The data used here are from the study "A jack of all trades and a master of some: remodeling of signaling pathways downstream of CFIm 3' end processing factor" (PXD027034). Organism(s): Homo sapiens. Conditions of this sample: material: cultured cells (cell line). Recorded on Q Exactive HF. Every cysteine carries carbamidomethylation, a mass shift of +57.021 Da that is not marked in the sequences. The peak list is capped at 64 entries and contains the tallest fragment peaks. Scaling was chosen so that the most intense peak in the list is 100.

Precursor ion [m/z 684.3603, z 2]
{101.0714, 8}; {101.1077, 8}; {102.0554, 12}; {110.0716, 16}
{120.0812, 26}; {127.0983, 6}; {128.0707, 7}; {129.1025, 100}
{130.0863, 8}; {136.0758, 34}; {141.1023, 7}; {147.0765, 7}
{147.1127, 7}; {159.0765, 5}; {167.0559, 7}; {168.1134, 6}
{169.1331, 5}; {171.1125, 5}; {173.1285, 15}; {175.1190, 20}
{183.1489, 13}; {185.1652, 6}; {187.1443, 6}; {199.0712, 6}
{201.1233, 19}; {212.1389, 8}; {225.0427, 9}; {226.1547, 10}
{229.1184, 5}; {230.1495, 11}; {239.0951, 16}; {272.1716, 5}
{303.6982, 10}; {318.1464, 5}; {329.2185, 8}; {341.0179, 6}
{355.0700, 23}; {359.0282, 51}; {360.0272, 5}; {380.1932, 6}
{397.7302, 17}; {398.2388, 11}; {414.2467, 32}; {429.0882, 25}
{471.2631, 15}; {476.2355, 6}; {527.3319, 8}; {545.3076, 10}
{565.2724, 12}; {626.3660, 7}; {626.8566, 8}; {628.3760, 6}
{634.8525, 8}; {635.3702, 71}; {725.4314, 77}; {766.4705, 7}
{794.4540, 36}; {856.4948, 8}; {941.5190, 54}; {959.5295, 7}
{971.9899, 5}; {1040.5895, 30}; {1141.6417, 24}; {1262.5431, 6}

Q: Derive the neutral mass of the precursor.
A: Using (m/z − 1.00728) × 2, the mass is 1366.706 Da.

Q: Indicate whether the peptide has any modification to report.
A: Yes; phosphorylation on S5.

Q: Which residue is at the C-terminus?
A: R, arginine.

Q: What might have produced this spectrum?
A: KTVFS[Phospho]PTLPAAR 0.99

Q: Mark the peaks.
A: 101.1077 [a1], 120.0812 [imm(F)], 173.1285 [internal-TV-CO], 175.1190 [y1], 201.1233 [internal-TV], 212.1389 [b2-H2O], 230.1495 [b2], 329.2185 [b3], 397.7302 [y8-H3PO4^2], 398.2388 [y8-H3PO4^2 13C], 414.2467 [y4], 471.2631 [y9-H3PO4^2], 527.3319 [y5], 545.3076 [b5-H3PO4], 628.3760 [y6], 635.3702 [p-H3PO4^2], 725.4314 [y7], 794.4540 [y8-H3PO4], 856.4948 [b8-H3PO4], 941.5190 [y9-H3PO4], 1040.5895 [y10-H3PO4], 1141.6417 [y11-H3PO4]

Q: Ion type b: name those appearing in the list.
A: b2 and b3.